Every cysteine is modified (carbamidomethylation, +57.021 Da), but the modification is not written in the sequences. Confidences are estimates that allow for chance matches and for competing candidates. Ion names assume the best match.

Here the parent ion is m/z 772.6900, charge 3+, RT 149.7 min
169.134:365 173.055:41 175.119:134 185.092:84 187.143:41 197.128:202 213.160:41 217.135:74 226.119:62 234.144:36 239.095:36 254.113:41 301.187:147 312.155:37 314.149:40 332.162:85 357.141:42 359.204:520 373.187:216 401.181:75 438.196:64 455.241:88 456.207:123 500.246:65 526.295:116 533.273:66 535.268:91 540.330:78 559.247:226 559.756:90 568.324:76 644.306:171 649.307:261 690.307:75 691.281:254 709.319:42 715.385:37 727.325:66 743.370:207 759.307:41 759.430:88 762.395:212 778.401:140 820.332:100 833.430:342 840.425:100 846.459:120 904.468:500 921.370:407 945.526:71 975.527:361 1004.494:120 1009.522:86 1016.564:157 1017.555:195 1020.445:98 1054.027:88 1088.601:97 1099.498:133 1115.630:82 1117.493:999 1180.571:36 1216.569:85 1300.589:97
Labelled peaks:
ion	m/z
y1 +R	175.119
y3 +PS	359.204
y6 +GCD	691.281
y7 +E	820.332
y8 +T	921.370
y9 +V	1020.445
y10 +P	1117.493
y10^2	559.247
y11 +V	1216.569
b2 +DG	173.055
b4 +SP	357.141
b5 +V	456.207
b8 +PSS	727.325
b11 +PFQ	1099.498
b5-H2O	438.196
b8-H2O	709.319
b12-H2O	1180.571
internal-SPF-H2O	314.149
internal-SPF	332.162
internal-PFQ	373.187
internal-PSSPFQ	644.306
Putative peptide: DGSPVPSSPFQVPVTEGCDPSR via the M+1 peak
Confidence: good
Runners-up: none
PTMs: only the fixed ones
Formula: C98H151N27O36S
Explained intensity: 42%
Source protein: Filamin-A (FLNA, P21333)
Precursor neutral mass: 2315.048 Da (M+1 peak)
Stretches of unproven order: D1-G2, S3-P4, P6-S8, P9-Q11, G17-D19, P20-S21

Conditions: Sample: Homo sapiens. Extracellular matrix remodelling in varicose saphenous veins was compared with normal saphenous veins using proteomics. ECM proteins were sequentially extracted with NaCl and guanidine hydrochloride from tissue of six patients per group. Sample details: material: saphenous vein tissue; clinical group: varicose vein; extract: 4 M guanidine hydrochloride extract. The peptide ions were fragmented by HCD.